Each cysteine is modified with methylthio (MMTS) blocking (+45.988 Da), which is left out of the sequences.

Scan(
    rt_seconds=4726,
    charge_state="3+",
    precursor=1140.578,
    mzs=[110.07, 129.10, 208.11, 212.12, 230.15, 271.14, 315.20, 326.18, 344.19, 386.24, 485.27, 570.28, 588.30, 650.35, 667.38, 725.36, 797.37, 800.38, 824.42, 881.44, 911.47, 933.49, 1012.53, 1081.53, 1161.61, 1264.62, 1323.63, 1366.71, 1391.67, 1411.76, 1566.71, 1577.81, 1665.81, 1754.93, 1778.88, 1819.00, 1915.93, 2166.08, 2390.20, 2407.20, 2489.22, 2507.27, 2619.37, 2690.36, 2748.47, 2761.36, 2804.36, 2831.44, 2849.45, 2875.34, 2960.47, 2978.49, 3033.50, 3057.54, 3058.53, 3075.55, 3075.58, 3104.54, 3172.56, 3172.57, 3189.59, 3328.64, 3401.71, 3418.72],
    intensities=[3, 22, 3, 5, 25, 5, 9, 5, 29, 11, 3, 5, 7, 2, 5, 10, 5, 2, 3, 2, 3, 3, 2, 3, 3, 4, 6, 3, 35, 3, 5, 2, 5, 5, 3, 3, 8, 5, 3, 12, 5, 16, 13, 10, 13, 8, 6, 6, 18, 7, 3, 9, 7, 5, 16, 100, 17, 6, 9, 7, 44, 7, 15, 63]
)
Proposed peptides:
* TKNPETEIVEILHHLVQN[Deamidated]NQEQVHSDAPAK 80%
* TKNPETEIVEILHHLVQ[Deamidated]NNQEQVHSDAPAK 15%
Precursor neutral mass: 3418.712 Da
Ions assigned (first sequence):
315.20 → y(3)
386.24 → y(4)
588.30 → y(6)
725.36 → y(7)
824.42 → y(8)
1081.53 → y(10)
1323.63 → y(12)
1566.71 → y(14)
1665.81 → y(15)
1778.88 → y(16)
1915.93 → y(17)
2166.08 → y(19)
2507.27 → y(22)
230.15 → b(2)
344.19 → b(3)
570.28 → b(5)
800.38 → b(7)
1012.53 → b(9)
1754.93 → b(15)
129.10 → y(1)-H2O
881.44 → y(16)-NH3(2+)
2390.20 → y(21)-H2O
2489.22 → y(22)-H2O
3058.53 → y(27)-H2O
3172.57 → y(28)-H2O
326.18 → b(3)-H2O
212.12 → b(4)-H2O(2+)
1161.61 → b(20)-NH3(2+)
110.07 → immonium H

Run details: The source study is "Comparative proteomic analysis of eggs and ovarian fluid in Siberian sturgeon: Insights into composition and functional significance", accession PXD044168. Sampled organism(s): Acipenser baerii. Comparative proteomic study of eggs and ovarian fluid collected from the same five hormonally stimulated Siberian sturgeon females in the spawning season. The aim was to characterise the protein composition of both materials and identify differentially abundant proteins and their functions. Digestion enzyme: trypsin. Spectrometer: Orbitrap Exploris 480.